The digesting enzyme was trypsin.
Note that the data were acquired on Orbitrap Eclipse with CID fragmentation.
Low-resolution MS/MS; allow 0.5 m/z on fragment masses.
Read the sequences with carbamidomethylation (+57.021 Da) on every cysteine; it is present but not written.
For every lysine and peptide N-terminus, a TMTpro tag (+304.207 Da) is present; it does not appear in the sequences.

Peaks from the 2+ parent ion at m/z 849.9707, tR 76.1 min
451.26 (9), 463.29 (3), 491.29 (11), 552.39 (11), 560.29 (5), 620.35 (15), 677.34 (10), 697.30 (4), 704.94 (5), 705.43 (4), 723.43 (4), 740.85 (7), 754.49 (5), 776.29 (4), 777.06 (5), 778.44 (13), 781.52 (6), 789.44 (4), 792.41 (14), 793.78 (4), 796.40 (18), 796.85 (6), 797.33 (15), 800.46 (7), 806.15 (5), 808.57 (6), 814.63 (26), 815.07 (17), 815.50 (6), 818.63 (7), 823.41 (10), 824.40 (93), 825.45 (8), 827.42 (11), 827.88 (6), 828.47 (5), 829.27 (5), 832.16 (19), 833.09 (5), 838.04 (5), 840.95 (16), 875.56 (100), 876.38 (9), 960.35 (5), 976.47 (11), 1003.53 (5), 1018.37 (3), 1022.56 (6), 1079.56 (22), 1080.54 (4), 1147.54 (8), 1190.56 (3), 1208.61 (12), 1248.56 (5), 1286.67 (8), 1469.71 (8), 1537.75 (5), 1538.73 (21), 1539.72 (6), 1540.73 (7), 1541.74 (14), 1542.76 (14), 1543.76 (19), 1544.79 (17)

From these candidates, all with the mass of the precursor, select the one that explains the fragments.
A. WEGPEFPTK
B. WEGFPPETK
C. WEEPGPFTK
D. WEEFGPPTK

B fits best.

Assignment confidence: firm
Assignments: 451.26 y1; 463.29 a1; 491.29 b1; 552.39 y2; 620.35 b2; 677.34 b3; 778.44 y4; 796.40 a4; 824.40 b4; 825.45 b4 M+1; 840.95 parent-H2O^2; 875.56 y5; 876.38 y5 M+1; 1018.37 b6; 1022.56 y6; 1079.56 y7; 1080.54 y7 M+1; 1147.54 b7; 1190.56 y8-H2O; 1208.61 y8; 1248.56 b8